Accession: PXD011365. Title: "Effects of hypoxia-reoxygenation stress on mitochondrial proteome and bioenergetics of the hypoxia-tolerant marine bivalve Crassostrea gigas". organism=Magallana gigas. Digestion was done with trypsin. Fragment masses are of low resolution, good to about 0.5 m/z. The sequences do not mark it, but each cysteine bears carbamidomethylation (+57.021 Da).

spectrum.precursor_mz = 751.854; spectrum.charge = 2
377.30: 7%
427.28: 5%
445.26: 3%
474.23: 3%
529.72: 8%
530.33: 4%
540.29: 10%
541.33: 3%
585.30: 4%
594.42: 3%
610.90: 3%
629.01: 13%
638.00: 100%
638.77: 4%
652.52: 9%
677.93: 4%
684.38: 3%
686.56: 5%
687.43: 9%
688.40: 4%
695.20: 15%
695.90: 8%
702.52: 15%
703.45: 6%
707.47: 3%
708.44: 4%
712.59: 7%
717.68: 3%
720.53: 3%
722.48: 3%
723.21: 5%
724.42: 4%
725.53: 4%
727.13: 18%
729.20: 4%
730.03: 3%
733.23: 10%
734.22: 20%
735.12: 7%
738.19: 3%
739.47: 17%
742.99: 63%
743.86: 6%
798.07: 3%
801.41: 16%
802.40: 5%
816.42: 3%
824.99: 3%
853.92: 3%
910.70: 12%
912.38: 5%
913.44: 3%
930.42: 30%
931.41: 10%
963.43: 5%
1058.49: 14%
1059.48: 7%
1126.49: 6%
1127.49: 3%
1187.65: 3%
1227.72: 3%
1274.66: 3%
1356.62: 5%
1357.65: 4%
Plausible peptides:
#1 LDSEKENFYTEK, 0.99
Modifications: none | Monoisotopic mass: 1501.6937 Da | Intensity explained: 66% | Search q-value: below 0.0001 | Observed mass: 1501.693 Da
Annotated peaks:
638.00  y10 2+
742.99  prec-H2O 2+
930.42  y7
801.41  y6
695.20  y11 2+
702.52  b6
1058.49  y8
629.01  y10-H2O 2+
931.41  y7 M+1
540.29  y4
687.43  y5
1059.48  y8 M+1
377.30  y3
1126.49  b9
703.45  b6 M+1
912.38  y7-H2O
1356.62  b11
427.28  b4-H2O
963.43  b8
802.40  y6 M+1
688.40  y5 M+1
1357.65  b11 M+1
1274.66  y10
594.42  y9 2+
684.38  b6-H2O
1187.65  y9
816.42  b7
1127.49  b9 M+1
541.33  y4 M+1
445.26  b4
1227.72  b10